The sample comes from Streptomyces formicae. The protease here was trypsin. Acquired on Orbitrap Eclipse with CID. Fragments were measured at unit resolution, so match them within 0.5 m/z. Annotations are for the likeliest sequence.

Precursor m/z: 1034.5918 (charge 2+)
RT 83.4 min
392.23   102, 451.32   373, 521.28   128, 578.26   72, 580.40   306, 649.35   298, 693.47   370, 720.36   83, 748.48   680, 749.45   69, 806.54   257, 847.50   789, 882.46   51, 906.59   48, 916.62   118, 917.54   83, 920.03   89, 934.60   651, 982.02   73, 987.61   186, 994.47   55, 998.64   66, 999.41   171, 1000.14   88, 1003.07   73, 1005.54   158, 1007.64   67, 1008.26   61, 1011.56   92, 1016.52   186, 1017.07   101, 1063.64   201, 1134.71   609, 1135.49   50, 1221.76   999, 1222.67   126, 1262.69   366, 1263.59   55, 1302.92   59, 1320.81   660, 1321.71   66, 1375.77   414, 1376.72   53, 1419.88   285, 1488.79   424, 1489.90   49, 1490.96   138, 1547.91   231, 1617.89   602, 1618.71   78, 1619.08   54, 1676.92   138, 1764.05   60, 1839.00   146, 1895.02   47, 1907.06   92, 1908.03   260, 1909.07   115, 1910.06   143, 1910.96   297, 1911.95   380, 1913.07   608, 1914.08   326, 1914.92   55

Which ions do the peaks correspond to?
392.23 b1 | 451.32 y1 | 521.28 b2 | 578.26 b3 | 580.40 y2 | 649.35 b4 | 693.47 y3 | 720.36 a5 | 748.48 b5 | 749.45 b5 M+1 | 806.54 y4 | 847.50 b6 | 906.59 a7 | 916.62 y5-H2O or b7-H2O | 934.60 y5 | 987.61 b8-H2O | 1005.54 b8 | 1063.64 y6 | 1134.71 y7 | 1221.76 y8 | 1222.67 y8 M+1 | 1262.69 b10 | 1263.59 b10 M+1 | 1302.92 y9-H2O | 1320.81 y9 | 1321.71 y9 M+1 | 1375.77 b11 | 1376.72 b11 M+1 | 1419.88 y10 | 1488.79 b12 | 1489.90 b12 M+1 | 1490.96 y11 | 1547.91 y12 | 1617.89 b13 | 1618.71 b13 M+1 | 1676.92 y13

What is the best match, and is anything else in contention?
[TMTpro]-SEGAVVSAEQLLEK[TMTpro]
P(correct): 99%

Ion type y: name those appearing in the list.
y1, y2, y3, y4, y5, y6, y7, y8, y9, y10, y11, y12 and y13.

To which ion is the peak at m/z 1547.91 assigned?
Identity of m/z 1547.91: y12 - the last 12 residues (GAVVSAEQLLEK), charge 1+.

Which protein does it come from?
Transcriptional regulatory protein CutR (KY5_5991, A0A291QH18), residues 164 to 177 (other genes whose proteins hold it: 1).

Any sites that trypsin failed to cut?
No missed sites.